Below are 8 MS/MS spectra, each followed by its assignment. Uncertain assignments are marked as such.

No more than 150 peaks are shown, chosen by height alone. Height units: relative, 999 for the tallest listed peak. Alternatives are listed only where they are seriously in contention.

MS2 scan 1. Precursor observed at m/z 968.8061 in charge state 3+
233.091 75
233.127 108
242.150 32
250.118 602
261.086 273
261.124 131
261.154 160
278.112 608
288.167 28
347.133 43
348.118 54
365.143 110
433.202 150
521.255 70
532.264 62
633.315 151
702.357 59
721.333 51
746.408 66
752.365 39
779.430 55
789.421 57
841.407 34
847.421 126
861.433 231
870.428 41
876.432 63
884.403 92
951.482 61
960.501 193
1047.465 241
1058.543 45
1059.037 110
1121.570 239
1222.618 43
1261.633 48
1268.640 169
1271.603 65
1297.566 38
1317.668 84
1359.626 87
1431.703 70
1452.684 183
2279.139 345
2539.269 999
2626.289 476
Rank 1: FPAGLHALEANFYLAQLYYAEGSETK isolated at M+1 45% or FPAGLHALEANFYLAQ[Deamidated]LYYAEGSETK 45%
A deamidated peptide is hard to tell from a heavier isotope of the unmodified one.
Source protein: Tetratricopeptide repeat-containing protein (SAMN05444388_10615, A0A1M5PRA7)
Observed mass: 2903.396 Da (M+1 peak)
Fragment ions, taking the likeliest candidate:
| m/z | ion |
|---|---|
| 521.26 | y_5 |
| 721.33 | y_7 |
| 884.40 | y_8 |
| 1047.47 | y_9 |
| 1359.63 | y_12 |
| 1121.57 | b_11 |
| 1268.64 | b_12 |
| 1431.70 | b_13 |
| 288.17 | a_3 |

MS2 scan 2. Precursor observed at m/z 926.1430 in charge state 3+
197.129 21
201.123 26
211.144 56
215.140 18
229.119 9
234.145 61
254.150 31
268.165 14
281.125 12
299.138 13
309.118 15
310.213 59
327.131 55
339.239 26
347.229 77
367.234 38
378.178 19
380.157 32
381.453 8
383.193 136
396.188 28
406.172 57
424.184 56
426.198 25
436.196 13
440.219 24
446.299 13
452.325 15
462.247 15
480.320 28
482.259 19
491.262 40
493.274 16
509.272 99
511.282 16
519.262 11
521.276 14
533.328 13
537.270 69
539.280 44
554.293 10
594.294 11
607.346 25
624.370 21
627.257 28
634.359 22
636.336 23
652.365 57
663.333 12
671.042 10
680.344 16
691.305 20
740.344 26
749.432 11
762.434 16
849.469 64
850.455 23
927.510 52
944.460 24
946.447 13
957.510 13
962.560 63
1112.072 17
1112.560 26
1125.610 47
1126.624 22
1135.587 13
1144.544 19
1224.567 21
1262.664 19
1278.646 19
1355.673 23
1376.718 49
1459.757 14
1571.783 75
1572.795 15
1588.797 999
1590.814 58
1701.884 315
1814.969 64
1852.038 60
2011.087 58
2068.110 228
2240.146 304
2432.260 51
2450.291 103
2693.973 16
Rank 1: not identified
Observed mass: 2775.407 Da

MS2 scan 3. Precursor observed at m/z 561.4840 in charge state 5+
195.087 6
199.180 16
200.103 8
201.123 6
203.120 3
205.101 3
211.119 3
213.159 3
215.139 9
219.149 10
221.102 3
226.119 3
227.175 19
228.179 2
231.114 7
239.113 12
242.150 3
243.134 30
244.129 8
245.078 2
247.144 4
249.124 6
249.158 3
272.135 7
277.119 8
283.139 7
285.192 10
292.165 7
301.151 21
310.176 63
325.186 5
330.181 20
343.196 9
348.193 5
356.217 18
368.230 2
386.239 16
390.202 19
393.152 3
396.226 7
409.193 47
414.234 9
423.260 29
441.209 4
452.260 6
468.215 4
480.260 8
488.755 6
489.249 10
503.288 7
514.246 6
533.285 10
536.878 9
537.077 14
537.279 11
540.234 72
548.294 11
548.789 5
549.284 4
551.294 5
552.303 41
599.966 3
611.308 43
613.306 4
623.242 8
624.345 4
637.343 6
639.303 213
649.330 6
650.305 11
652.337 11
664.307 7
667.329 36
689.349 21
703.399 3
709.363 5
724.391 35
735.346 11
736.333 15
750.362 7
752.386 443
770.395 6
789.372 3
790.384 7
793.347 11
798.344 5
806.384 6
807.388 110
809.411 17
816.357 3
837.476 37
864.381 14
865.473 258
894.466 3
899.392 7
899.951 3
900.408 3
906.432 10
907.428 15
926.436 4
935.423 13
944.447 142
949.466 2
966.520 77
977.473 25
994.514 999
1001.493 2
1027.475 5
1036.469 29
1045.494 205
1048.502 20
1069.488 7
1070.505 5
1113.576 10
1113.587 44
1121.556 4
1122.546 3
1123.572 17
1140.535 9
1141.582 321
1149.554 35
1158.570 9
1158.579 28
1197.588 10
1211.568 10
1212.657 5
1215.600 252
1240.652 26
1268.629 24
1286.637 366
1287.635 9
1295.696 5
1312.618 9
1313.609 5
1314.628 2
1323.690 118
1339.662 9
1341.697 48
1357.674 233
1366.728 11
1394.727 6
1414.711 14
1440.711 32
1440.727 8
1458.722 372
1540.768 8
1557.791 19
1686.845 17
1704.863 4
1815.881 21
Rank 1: unknown
Observed mass: 2802.384 Da

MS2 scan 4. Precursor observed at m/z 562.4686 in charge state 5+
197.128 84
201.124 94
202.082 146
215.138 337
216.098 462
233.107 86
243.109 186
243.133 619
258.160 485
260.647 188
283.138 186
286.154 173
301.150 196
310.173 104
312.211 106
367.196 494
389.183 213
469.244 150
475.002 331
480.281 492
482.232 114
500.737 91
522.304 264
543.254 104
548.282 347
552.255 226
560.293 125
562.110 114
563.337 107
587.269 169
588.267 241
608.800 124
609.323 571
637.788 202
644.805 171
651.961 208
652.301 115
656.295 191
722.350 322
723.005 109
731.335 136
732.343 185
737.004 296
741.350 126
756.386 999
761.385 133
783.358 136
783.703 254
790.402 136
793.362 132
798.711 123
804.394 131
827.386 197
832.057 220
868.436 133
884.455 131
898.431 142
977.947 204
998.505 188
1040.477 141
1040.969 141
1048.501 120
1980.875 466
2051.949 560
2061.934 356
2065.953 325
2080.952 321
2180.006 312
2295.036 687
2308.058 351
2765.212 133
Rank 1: FYDNAADLSKLENTEVNQFELGYK 90%
Formula: C126H186N30O43
Theoretical neutral mass: 2807.3290 Da
Intensity explained: 21%
Bonds covered: 8 of 23
Source protein: TonB-dependent receptor (BKM63_07250, A0A1J7BVF0)
Observed mass: 2807.307 Da
Order not shown by the fragments: F1-N13, T14-V16, Y23-K24
Fragment ions:
| m/z | ion |
|---|---|
| 310.17 | y_2 |
| 367.20 | y_3 |
| 480.28 | y_4 |
| 609.32 | y_5 |
| 756.39 | y_6 |
| 884.46 | y_7 |
| 998.51 | y_8 |
| 741.35 | b_13++ |
| 732.34 | b_13-H2O++ |
| 783.36 | b_14-NH3++ |
| 283.14 | a_2 |

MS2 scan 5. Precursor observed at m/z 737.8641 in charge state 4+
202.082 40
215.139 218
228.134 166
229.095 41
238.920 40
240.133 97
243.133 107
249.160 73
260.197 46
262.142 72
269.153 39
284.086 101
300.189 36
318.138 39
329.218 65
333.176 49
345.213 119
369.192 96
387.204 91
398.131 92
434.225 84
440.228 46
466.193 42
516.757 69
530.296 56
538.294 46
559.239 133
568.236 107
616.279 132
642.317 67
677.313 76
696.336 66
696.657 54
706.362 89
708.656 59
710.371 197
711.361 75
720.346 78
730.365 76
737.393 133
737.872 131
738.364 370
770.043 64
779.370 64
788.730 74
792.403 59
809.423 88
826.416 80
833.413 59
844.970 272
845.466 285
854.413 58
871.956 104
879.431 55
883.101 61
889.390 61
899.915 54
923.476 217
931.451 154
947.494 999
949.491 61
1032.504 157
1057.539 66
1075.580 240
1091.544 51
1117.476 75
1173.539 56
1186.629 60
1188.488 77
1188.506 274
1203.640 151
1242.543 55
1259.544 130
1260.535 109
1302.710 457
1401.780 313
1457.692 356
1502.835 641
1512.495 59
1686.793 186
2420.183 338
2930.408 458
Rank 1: LYHSDIC[Carbamidomethyl]NNAAWTVVQKPQNSNFIK isolated at M+1 90%
Formula: C131H199N37O39S
Theoretical neutral mass: 2946.4447 Da
Intensity explained: 46%
Bonds covered: 12 of 24
Source protein: Uncharacterized protein (SAMN05444388_101456, A0A1M5GKI6)
Observed mass: 2947.427 Da (M+1 peak)
Order not shown by the fragments: L1-D5, I6-C7, P18-F23, I24-K25
Fragment ions:
| m/z | ion |
|---|---|
| 260.20 | y_2 |
| 947.49 | y_8 |
| 1075.58 | y_9 |
| 538.29 | y_9++ |
| 1203.64 | y_10 |
| 1302.71 | y_11 |
| 1401.78 | y_12 |
| 1502.84 | y_13 |
| 844.97 | y_14++ |
| 616.28 | b_5 |
| 889.39 | b_7 |
| 1117.48 | b_9 |
| 559.24 | b_9++ |
| 1188.51 | b_10 |
| 1259.54 | b_11 |
| 833.41 | y_7-NH3 |
| 1186.63 | y_10-NH3 |
| 871.96 | y_15-NH3++ |
| 1242.54 | b_11-NH3 |
| 249.16 | a_2 |
| 202.08 | int. NS |
| 228.13 | int. VQ |
| 229.10 | int. NN |
| 300.19 | int. TVV |
| 369.19 | int. WTV-H2O |
| 387.20 | int. WTV |
| 845.47 | y_14++ iso1 |

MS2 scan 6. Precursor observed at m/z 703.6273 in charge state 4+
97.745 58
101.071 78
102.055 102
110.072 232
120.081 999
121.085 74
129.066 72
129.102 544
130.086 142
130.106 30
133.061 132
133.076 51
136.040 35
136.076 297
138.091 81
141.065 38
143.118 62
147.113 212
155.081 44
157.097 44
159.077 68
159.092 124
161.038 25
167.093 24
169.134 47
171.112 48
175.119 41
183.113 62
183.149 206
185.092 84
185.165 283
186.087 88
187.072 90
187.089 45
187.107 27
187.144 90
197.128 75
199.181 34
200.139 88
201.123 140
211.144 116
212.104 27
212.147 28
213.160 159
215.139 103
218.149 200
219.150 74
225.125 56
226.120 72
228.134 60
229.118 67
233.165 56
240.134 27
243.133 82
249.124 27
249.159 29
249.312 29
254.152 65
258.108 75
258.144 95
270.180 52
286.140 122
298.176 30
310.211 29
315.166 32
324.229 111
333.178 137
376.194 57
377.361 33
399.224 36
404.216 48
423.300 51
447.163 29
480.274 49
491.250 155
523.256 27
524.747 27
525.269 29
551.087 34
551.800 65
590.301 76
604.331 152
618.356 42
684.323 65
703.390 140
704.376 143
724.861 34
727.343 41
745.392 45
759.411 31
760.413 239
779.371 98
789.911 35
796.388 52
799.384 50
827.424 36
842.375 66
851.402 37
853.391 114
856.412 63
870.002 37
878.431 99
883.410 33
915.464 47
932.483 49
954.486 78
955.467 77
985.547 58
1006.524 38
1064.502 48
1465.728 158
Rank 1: LVGEALQKDPNNADLVFNLGVLSAN[Deamidated]AK 90%
Formula: C124H203N33O41
Theoretical neutral mass: 2810.4814 Da
Intensity explained: 45%
Bonds covered: 12 of 26
Source protein: Tetratricopeptide TPR_2 repeat protein (Fjoh_2585, A5FGQ1)
Observed mass: 2810.480 Da
Order not shown by the fragments: L1-V2, A5-D14, V16-L19, G20-V21
Fragment ions:
| m/z | ion |
|---|---|
| 147.11 | y_1 |
| 218.15 | y_2 |
| 333.18 | y_3 |
| 167.09 | y_3++ |
| 404.22 | y_4 |
| 491.25 | y_5 |
| 604.33 | y_6 |
| 760.41 | y_8 |
| 213.16 | b_2 |
| 270.18 | b_3 |
| 399.22 | b_4 |
| 1465.73 | b_14 |
| 789.91 | b_15++ |
| 129.10 | y_1-H2O |
| 130.09 | y_1-NH3 |
| 200.14 | y_2-H2O |
| 201.12 | y_2-NH3 |
| 315.17 | y_3-H2O |
| 724.86 | b_14-NH3++ |
| 185.17 | a_2 |
| 258.11 | int. GEA |
| 286.14 | int. VGE |
| 101.07 | imm(Q) |
| 102.06 | imm(E) |
| 120.08 | imm(F) |
| 121.09 | imm(F) iso1 |
| 130.11 | y_1-H2O iso1 |
| 219.15 | y_2 iso1 |

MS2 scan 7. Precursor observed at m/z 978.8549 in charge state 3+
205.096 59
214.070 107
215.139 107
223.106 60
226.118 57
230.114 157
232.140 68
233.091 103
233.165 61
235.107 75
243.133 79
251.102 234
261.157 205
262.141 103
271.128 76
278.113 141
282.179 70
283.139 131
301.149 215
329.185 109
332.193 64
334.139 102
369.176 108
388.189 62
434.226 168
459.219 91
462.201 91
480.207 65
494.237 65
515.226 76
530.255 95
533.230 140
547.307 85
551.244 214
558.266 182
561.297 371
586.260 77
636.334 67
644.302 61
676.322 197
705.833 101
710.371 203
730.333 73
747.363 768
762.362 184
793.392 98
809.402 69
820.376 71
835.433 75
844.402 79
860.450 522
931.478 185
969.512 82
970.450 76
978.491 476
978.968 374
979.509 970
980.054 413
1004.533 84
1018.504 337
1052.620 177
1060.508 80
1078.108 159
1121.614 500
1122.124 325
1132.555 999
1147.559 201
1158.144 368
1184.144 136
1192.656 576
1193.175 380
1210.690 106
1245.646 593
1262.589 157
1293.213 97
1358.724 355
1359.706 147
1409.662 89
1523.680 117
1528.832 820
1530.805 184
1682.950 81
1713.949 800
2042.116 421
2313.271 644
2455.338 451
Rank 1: YSTQAAASITNIK[Carbamidomethyl]GLLINSAIADTQANK 75% or other 25%
Observed mass: 2933.543 Da
Fragment ions:
| m/z | ion |
|---|---|
| 261.16 | y_2 |
| 332.19 | y_3 |
| 561.30 | y_5 |
| 676.32 | y_6 |
| 747.36 | y_7 |
| 860.45 | y_8 |
| 931.48 | y_9 |
| 1018.50 | y_10 |
| 1132.56 | y_11 |
| 1245.65 | y_12 |
| 1358.72 | y_13 |
| 1528.83 | y_15 |
| 1713.95 | y_16 |
| 2042.12 | y_19 |
| 1078.11 | y_20++ |
| 1121.61 | y_21++ |
| 2313.27 | y_22 |
| 1192.66 | y_23++ |
| 2455.34 | y_24 |
| 251.10 | b_2 |
| 480.21 | b_4 |
| 551.24 | b_5 |
| 730.33 | y_7-NH3 |
| 558.27 | y_11-NH3++ |
| 1184.14 | y_23-NH3++ |
| 233.09 | b_2-H2O |
| 334.14 | b_3-H2O |
| 462.20 | b_4-H2O |
| 533.23 | b_5-H2O |
| 223.11 | a_2 |
| 215.14 | int. IT |
| 230.11 | int. TQ |
| 283.14 | int. TQA-H2O |
| 301.15 | int. TQA |
| 1122.12 | y_21++ iso1 |

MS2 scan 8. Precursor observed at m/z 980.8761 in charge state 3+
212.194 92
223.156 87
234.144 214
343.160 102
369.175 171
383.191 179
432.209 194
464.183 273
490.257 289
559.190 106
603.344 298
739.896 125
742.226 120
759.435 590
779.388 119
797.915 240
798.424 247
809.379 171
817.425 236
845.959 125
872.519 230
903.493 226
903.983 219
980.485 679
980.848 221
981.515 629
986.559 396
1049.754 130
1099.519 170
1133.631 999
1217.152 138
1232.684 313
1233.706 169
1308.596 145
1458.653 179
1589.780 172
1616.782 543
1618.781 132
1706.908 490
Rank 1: KLVGEALQKDPNNADLVFNLGVLSANAK isolated at M+2 90%
Formula: C130H216N36O41
Theoretical neutral mass: 2937.5924 Da
Intensity explained: 39%
Bonds covered: 8 of 27
Source protein: Tetratricopeptide TPR_2 repeat protein (Fjoh_2585, A5FGQ1)
Observed mass: 2939.606 Da (M+2 peak)
Order not shown by the fragments: K1-A14, D15-L16, G21-V22, S24-K28
Fragment ions:
| m/z | ion |
|---|---|
| 490.26 | y_5 |
| 603.34 | y_6 |
| 759.44 | y_8 |
| 872.52 | y_9 |
| 986.56 | y_10 |
| 1133.63 | y_11 |
| 1232.68 | y_12 |
| 739.90 | b_14++ |
| 1706.91 | b_16 |
| 903.49 | b_17++ |

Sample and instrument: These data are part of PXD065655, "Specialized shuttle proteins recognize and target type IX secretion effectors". Biological source: Flavobacterium johnsoniae. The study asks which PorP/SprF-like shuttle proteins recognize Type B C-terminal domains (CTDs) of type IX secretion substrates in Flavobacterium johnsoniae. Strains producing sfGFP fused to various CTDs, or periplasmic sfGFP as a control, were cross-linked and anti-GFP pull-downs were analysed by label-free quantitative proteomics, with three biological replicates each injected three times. Cells cross-linked with DSSO, lysed in DDM, anti-GFP agarose pull-down, short SDS-PAGE stacking, in-gel trypsin digest; nanoLC C18 50 cm, Q Exactive Plus, data-dependent top-10 HCD, label-free quantification. enzyme=trypsin. Run on Q Exactive Plus. Processing: isotope clusters collapsed and converted to charge 1; other peaks left as measured.